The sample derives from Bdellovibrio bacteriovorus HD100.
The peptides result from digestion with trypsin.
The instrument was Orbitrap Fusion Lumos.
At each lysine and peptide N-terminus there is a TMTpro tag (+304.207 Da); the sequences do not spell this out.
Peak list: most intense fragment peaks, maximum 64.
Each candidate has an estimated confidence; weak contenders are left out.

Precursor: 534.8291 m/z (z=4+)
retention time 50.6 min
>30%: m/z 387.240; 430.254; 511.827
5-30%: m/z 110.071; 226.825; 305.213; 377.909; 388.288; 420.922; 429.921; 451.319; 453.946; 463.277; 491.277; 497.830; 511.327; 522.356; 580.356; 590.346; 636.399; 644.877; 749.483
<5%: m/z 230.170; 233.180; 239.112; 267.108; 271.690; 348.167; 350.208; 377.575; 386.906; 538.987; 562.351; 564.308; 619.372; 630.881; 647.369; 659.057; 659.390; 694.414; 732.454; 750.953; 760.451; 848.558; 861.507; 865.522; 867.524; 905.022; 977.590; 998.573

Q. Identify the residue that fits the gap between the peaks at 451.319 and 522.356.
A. The gap comes to 71.037. The residue that fits is alanine (A), residue mass 71.037.

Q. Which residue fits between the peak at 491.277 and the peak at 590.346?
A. The match is valine (V): gap 99.069, residue mass 99.068.

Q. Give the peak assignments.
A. y1 (451.319), y2 (522.356), y3 (636.399), y4 (749.483), y5 (848.558), y6 (977.590), b2 (491.277), b3 (590.346), b4²⁺ (511.827), b5²⁺ (580.356), b5³⁺ (387.240), b6²⁺ (644.877), b6³⁺ (430.254), b7²⁺ (694.414), b7³⁺ (463.277), b8²⁺ (750.953), b9³⁺ (538.987), y3-NH3 (619.372), y4-NH3 (732.454), a3 (562.351), int. HE-CO (239.112), int. HE (267.108), immonium H (110.071), intact tag (305.213)

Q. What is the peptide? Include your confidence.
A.
1. EGVKHEVLNAK (almost certain)

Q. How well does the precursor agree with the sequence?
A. The theoretical m/z is 534.8294, which gives an error of -0.5 ppm.

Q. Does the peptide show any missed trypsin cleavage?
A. Yes, 1; the enzyme did not cut after K4.

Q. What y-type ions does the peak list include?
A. y1, y2, y3, y4, y5 and y6.